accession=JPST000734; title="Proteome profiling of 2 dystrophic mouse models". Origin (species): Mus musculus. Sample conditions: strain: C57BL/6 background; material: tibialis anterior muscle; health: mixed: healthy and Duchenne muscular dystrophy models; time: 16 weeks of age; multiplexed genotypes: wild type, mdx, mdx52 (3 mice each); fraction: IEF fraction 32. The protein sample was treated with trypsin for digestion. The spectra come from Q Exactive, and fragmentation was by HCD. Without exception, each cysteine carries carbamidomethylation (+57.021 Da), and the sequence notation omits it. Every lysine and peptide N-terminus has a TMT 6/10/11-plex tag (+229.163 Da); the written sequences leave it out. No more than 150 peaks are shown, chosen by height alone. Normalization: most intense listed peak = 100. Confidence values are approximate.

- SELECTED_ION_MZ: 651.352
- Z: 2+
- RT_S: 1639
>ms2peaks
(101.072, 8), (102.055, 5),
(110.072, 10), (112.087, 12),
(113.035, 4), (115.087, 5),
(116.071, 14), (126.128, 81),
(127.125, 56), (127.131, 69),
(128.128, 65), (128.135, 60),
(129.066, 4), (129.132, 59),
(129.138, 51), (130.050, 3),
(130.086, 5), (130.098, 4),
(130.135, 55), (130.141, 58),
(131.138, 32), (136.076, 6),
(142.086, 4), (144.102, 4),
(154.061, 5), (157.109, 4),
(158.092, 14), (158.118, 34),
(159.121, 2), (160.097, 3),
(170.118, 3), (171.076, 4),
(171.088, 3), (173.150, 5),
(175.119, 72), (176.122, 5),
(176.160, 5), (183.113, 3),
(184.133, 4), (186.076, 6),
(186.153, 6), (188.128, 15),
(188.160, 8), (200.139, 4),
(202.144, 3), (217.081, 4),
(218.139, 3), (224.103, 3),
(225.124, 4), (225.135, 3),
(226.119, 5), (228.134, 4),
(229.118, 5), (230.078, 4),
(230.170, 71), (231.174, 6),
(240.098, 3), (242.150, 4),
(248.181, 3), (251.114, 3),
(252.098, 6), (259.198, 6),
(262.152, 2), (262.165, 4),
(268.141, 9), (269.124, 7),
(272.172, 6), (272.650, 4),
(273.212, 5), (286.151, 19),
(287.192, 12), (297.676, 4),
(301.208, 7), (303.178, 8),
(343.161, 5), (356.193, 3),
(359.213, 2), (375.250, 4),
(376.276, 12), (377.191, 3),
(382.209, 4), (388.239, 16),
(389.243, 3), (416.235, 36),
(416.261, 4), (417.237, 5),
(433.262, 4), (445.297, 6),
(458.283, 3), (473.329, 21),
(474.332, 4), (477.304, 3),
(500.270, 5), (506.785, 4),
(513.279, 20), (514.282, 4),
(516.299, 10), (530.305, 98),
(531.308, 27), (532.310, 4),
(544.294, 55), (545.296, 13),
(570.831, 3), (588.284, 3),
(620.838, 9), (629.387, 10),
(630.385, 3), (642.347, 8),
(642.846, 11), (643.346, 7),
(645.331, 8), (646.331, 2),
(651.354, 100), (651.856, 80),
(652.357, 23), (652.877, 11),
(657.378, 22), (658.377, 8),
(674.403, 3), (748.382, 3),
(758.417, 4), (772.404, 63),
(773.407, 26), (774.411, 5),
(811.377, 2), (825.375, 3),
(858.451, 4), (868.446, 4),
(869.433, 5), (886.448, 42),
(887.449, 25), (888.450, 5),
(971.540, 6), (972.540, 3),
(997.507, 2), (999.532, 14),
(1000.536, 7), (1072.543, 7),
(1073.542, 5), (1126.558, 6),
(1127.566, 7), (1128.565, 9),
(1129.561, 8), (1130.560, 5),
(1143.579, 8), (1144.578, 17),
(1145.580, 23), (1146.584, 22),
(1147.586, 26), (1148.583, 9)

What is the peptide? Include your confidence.
  GEQIDNLQR, 99%

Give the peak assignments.
175.119 (y(1)) | 303.178 (y(2)) | 416.261 (y(3)) | 530.305 (y(4)) | 645.331 (y(5)) | 758.417 (y(6)) | 287.192 (b(1)) | 416.235 (b(2)) | 544.294 (b(3)) | 657.378 (b(4)) | 772.404 (b(5)) | 886.448 (b(6)) | 999.532 (b(7)) | 157.109 (y(1)-H2O) | 158.092 (y(1)-NH3) | 286.151 (y(2)-NH3) | 513.279 (y(4)-NH3) | 997.507 (y(8)-H2O) | 259.198 (a(1)) | 388.239 (a(2)) | 516.299 (a(3)) | 629.387 (a(4)) | 858.451 (a(6)) | 971.540 (a(7)) | 642.347 (prec-H2O++) | 642.846 (prec-NH3++) | 651.354 (prec++) | 200.139 (internal NL-CO) | 228.134 (internal NL) | 229.118 (internal ID) | 230.078 (internal DN) | 242.150 (internal QI) | 343.161 (internal IDN) | 356.193 (internal NLQ) | 101.072 (immonium Q) | 102.055 (immonium E) | 112.087 (immonium R-NH3) | 230.170 (whole tag) | 126.128 (tag reporter) | 127.125 (tag reporter) | 127.131 (tag reporter) | 128.128 (tag reporter) | 128.135 (tag reporter) | 129.132 (tag reporter) | 129.138 (tag reporter) | 130.135 (tag reporter) | 130.141 (tag reporter) | 131.138 (tag reporter) | 176.122 (y(1) iso1) | 231.174 (whole tag iso1) | 389.243 (a(2) iso1) | 417.237 (b(2) iso1) | 514.282 (y(4)-NH3 iso1) | 531.308 (y(4) iso1) | 532.310 (y(4) iso2) | 545.296 (b(3) iso1) | 630.385 (a(4) iso1) | 643.346 (prec-NH3++ iso1) | 646.331 (y(5) iso1) | 651.856 (prec++ iso1) | 652.357 (prec++ iso2) | 658.377 (b(4) iso1) | 773.407 (b(5) iso1) | 774.411 (b(5) iso2) | 887.449 (b(6) iso1) | 888.450 (b(6) iso2) | 972.540 (a(7) iso1) | 1000.536 (b(7) iso1)

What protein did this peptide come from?
Myosin-2 (Myh2, G3UW82), residues 1211 to 1219; the same sequence is also encoded elsewhere (other genes: 6).

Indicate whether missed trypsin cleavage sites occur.
None.